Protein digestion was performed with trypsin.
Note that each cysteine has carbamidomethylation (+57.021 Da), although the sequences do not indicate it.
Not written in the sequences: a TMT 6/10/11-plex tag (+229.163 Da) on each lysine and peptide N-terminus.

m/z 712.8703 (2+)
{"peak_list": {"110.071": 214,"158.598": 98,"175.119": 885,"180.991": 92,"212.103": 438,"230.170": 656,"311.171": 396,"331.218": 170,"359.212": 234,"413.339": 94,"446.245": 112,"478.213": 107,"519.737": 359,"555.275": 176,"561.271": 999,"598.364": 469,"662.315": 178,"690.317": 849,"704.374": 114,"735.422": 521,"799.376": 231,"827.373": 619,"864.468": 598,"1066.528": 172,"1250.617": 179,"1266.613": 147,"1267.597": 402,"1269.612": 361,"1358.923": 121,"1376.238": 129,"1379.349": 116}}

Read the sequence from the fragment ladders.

Precursor at m/z 712.8703 and 2+, hence neutral mass 1423.726 Da.

y series read C-terminus first; origin at water plus a proton (19.018):
y1 175.119: +156.101 = R
y(n) 598.364: +423.245 = a gap that this step does not resolve
y(n) 735.422: +137.058 = H
y(n) 864.468: +129.046 = E
y(n) 1066.528: +202.060 = a gap, perhaps A + M, or D + S
Gap from the last y ion to MH+: 358.21 = E with the terminal +229.16

b series, reading in from the N-terminus, initial value a proton (1.007):
b1 359.212: +358.205 = E with the terminal +229.16
b2 446.245: +87.033 = S
b3 561.271: +115.026 = D
b4 690.317: +129.046 = E
b5 827.373: +137.056 = H
b(n) 1250.617: +423.244 = a gap that this step does not resolve
How far from the last b ion to MH+ minus water? 156.11 = R

These singly charged ions give only part of the sequence: ESDEH[423.244]R.

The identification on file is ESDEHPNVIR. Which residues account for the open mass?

423.244 = PNVI (calculated 423.248)
The peptide's calculated mass is 1423.726 Da.

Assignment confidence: near certain
Ions assigned: {"175.119": "y1", "598.364": "y5", "735.422": "y6", "864.468": "y7", "1066.528": "y9", "359.212": "b1", "446.245": "b2", "561.271": "b3", "690.317": "b4", "827.373": "b5", "519.737": "b7++", "1250.617": "b9", "331.218": "a1", "662.315": "a4", "799.376": "a5", "212.103": "internal PN", "311.171": "internal PNV", "110.071": "Imm-H", "230.170": "cleaved tag"}